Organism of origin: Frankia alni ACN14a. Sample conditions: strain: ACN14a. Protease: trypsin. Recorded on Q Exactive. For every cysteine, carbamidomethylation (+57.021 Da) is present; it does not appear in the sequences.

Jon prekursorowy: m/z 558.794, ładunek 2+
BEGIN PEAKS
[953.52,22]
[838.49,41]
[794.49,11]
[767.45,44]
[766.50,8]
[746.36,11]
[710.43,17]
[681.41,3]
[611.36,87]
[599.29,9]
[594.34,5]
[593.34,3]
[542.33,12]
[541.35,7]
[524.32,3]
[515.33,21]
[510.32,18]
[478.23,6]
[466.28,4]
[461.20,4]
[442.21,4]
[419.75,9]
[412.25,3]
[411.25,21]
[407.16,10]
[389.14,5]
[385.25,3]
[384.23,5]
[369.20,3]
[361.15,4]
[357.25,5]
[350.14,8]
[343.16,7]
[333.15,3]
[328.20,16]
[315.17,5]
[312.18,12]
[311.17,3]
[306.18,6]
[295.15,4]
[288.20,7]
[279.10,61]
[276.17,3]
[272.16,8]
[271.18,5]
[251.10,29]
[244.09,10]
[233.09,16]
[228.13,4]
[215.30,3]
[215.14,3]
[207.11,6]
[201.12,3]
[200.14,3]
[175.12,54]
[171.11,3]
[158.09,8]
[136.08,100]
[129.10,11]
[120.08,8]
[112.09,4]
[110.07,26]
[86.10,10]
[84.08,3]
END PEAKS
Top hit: YDAGVTVVHR, 99%
PTMs: none
Molecular formula: C49H77N15O15
Monoisotopic mass: 1115.5724 Da
Cleavages seen: 9 of 9
From protein: 3-phosphoshikimate 1-carboxyvinyltransferase (aroA, Q0RD35)
Location: 192-201
Species: Frankia alni
Measured neutral mass: 1115.573 Da
Residues the ladder does not order: none
Peak annotations:
- 110.07: imm. H
- 112.09: imm. R-NH3
- 136.08: imm. Y
- 158.09: y1-NH3+
- 175.12: y1+
- 201.12: int(VT)
- 228.13: int(AGV)
- 244.09: int(DAG)
- 251.10: a2+
- 279.10: b2+
- 295.15: y2-NH3+
- 306.18: y5++
- 312.18: y2+
- 343.16: int(DAGV)
- 350.14: b3+
- 384.23: y7++
- 389.14: b4-H2O+
- 407.16: b4+
- 411.25: y3+
- 419.75: y8++
- 510.32: y4+
- 594.34: y5-NH3+
- 611.36: y5+
- 710.43: y6+
- 767.45: y7+
- 838.49: y8+
- 953.52: y9+
Another precursor seems to contribute: VLRPGGTLHFTEHGR/3 at m/z 559.64, with y3+ 369.20, y5+ 599.29, b7+ 681.41, y6+ 746.36, b8+ 794.49